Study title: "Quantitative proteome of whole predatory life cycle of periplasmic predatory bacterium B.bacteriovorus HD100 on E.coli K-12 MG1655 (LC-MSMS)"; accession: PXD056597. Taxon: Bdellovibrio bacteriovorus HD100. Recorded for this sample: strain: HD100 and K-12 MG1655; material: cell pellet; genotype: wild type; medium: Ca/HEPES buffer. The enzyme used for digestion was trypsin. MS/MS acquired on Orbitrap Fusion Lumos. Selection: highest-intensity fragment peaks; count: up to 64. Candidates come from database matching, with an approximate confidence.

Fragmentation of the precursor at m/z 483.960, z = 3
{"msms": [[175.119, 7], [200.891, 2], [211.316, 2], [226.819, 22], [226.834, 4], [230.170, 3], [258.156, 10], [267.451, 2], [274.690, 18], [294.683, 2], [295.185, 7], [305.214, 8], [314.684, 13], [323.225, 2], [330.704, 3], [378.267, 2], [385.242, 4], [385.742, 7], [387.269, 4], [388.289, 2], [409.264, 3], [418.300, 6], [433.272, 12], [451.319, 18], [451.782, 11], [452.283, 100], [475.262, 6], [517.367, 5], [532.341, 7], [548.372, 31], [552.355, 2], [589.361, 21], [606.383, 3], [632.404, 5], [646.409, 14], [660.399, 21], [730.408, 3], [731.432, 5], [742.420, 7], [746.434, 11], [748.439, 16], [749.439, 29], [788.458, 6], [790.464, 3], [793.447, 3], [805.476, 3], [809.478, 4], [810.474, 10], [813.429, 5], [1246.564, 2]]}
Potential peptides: {"(tmtpro)-QVGAAGNPK(tmtpro)": "firm"}
Explained intensity: 31%
Backbone bonds with an ion: 8 of 8
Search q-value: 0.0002
Measured neutral mass: 1448.858 Da
Peak assignments:
* 548.372 = y2
* 660.399 = b4
* 589.361 = b3
* 274.690 = y2(2+)
* 451.319 = y1
* 433.272 = b1
* 305.214 = tag ion
* 532.341 = b2
* 788.458 = b6
* 632.404 = a4
* 731.432 = b5